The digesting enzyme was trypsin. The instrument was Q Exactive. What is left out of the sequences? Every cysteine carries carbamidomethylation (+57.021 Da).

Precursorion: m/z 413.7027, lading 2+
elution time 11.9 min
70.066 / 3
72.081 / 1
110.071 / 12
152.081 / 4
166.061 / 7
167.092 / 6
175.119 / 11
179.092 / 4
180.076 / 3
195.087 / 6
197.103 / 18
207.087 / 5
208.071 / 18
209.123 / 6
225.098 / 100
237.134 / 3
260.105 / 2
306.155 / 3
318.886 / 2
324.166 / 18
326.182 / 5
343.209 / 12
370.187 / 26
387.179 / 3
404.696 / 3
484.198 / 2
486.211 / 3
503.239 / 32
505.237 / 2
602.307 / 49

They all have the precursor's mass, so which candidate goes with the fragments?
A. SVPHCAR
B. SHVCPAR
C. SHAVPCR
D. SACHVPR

B, SHVCPAR. The counts of b and y ions that match are 2 for A, 8 for B, 4 for C and 2 for D.

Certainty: near certain
Annotated peaks: {"175.119": "y1", "343.209": "y3", "503.239": "y4", "602.307": "y5", "370.187": "y6^2+", "225.098": "b2", "324.166": "b3", "484.198": "b4", "326.182": "y3-NH3", "486.211": "y4-NH3", "207.087": "b2-H2O", "306.155": "b3-H2O", "197.103": "a2", "404.696": "precursor-H2O^2+", "237.134": "internal-HV", "260.105": "internal-VC", "70.066": "immonium P", "72.081": "immonium V", "110.071": "immonium H"}